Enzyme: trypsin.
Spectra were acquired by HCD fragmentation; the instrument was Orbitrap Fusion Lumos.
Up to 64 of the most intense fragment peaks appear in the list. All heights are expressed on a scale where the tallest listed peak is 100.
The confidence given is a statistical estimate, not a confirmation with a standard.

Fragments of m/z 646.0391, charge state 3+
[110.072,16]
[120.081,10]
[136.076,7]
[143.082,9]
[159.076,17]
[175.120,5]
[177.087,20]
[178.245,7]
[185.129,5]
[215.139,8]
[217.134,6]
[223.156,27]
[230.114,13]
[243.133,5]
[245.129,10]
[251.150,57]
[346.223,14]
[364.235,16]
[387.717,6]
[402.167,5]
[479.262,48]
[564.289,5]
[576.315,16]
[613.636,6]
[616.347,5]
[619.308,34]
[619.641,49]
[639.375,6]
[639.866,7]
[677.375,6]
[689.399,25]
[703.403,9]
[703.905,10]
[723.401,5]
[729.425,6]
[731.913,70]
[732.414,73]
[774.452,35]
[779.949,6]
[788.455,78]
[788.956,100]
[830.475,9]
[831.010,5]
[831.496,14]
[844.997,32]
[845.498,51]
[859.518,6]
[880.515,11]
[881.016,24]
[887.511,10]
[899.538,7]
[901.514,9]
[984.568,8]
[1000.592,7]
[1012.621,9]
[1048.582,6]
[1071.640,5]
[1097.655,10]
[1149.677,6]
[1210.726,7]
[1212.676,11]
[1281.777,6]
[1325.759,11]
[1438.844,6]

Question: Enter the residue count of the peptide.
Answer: Residue count: 18.

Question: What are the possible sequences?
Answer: HLIDPLPLLHQQGLLAAS
Confidence: 0.99

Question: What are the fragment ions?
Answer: 110.072 -> H immonium, 143.082 -> int(AA), 159.076 -> y2-H2O, 177.087 -> y2, 185.129 -> int(LA), 223.156 -> a2, 230.114 -> y3-H2O, 251.150 -> b2, 346.223 -> b3-H2O, 364.235 -> b3, 479.262 -> b4, 576.315 -> b5, 639.375 -> b11^2, 689.399 -> b6, 703.403 -> b12^2, 703.905 -> b12^2 M+1, 723.401 -> b13-NH3^2, 729.425 -> y14^2, 731.913 -> b13^2, 732.414 -> b13^2 M+1, 779.949 -> b14-NH3^2, 788.455 -> b14^2, 788.956 -> b14^2 M+1, 844.997 -> b15^2, 845.498 -> b15^2 M+1, 880.515 -> b16^2, 899.538 -> b8, 1012.621 -> b9, 1149.677 -> b10

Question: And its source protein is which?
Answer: Cysteine-rich domain-containing protein (Moth_1195, Q2RJ80), residues 273 to 290; number of other genes with the same peptide: 2.

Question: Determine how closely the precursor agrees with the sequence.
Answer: That is an error of +0.7 ppm, since the calculated m/z is 646.0387.